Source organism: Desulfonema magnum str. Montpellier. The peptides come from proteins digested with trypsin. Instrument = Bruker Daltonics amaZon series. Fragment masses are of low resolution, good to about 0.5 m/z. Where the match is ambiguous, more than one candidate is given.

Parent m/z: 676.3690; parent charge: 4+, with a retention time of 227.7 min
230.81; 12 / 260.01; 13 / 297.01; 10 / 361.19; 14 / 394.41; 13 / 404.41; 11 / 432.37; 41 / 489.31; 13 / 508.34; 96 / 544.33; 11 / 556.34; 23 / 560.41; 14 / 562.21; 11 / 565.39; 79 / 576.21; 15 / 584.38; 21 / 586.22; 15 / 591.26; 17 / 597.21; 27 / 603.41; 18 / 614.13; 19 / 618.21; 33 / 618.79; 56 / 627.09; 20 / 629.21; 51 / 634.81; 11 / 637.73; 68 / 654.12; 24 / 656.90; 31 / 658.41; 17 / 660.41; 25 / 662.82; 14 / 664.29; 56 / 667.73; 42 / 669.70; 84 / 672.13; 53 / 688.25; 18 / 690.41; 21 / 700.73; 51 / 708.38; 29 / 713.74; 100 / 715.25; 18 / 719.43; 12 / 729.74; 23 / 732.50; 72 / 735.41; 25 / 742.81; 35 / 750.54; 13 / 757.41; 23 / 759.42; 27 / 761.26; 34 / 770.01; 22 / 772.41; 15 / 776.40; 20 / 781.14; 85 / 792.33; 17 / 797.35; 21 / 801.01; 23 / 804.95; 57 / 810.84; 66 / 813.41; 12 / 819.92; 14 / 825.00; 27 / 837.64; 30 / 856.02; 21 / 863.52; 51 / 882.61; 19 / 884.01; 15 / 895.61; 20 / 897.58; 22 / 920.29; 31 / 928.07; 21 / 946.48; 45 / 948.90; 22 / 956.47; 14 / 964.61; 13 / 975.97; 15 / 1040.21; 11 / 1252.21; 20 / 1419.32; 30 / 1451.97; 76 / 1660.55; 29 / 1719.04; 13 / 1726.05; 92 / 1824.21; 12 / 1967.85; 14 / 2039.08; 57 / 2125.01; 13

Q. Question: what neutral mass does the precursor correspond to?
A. 2701.447 Da, where the mass equals 4 times (m/z − 1.00728).

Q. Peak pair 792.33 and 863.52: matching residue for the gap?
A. The gap comes to 71.19. The residue that fits is alanine (A), residue mass 71.04.

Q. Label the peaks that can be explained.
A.
y3 +SVR	361.19
y4 +F	508.34
y5 +G	565.39
y6 +V	664.29
y7 +A	735.41
y8 +G	792.33
y9 +A	863.52
y9 2+	432.37
b13 2+	742.81
b16 2+ +NQI	920.29
b17 2+ +A	956.47
b19 +GA	2039.08
a5	560.41
p-H2O 4+	672.13

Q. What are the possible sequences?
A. VFIVELLLDANKENQIAGAVGFSVR
Probability correct: 0.99